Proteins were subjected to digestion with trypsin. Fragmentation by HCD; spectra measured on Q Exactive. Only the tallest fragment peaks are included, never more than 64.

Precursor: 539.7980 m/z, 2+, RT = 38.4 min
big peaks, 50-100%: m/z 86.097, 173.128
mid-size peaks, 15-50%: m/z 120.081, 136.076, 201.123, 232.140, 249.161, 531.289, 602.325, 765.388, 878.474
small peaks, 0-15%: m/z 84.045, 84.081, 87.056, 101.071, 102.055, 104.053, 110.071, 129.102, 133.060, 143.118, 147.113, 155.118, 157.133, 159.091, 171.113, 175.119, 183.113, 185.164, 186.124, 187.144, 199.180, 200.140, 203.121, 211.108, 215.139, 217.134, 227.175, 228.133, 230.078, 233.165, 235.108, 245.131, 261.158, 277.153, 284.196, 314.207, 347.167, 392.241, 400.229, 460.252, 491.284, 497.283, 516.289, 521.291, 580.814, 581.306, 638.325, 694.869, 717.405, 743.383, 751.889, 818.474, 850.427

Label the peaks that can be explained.
86.097 → Imm-L/I
173.128 → a2
201.123 → b2
765.388 → y7
602.325 → y6
232.140 → y2
136.076 → Imm-Y
878.474 → y8
531.289 → y5
249.161 → internal IY-CO
314.207 → b3
175.119 → y1
199.180 → internal II-CO
277.153 → internal IY
183.113 → b2-H2O
460.252 → y4
347.167 → y3
227.175 → internal II
235.108 → internal YA

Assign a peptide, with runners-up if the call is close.
SIIYAAIDGR
How sure: 99%
Other possibilities: none close